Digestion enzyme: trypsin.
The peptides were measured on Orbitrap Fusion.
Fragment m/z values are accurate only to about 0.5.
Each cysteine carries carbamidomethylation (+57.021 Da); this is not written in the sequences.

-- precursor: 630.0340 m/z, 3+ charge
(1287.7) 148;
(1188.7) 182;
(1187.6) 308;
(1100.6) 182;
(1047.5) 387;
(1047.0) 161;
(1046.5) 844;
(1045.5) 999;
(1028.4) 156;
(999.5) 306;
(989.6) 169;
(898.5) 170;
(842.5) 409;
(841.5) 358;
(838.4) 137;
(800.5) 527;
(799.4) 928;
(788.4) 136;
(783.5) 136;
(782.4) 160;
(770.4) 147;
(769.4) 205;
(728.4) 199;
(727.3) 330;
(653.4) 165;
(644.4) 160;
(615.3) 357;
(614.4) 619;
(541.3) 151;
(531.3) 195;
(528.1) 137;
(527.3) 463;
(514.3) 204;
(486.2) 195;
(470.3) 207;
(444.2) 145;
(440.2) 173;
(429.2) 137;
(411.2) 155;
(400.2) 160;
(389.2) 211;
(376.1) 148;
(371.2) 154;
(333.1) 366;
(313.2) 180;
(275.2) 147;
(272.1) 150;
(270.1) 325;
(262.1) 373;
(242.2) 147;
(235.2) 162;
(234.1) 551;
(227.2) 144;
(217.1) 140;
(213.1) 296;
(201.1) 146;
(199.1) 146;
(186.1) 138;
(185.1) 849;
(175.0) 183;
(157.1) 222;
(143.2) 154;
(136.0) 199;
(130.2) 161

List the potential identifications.
NFALGVVSTTVPSLLNKK
Match probability: 0.99
Competing matches: -

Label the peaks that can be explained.
234.1 is a2, 262.1 is b2, 275.2 is y2, 333.1 is b3, 371.2 is y3-H2O, 389.2 is y3, 400.2 is y7²⁺, 429.2 is b4-NH3, 486.2 is b5-NH3, 615.3 is y5, 644.4 is y12²⁺, 769.4 is y15-H2O²⁺, 782.4 is y7-NH3, 788.4 is b8, 799.4 is y7, 800.5 is y7 iso1, 898.5 is y8, 999.5 is y9, 1100.6 is y10, 1187.6 is y11, 1188.7 is y11 iso1

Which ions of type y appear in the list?
y2, y3, y5, y7, y8, y9, y10, y11 and y12.

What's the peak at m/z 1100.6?
It is y10 at m/z 1100.6: the last 10 residues (TTVPSLLNKK), charge 1+.

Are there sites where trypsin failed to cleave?
Uncut after K17; total 1.

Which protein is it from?
Monooxygenase, FAD-binding (Tery_2172, Q113C0), residues 382 to 399.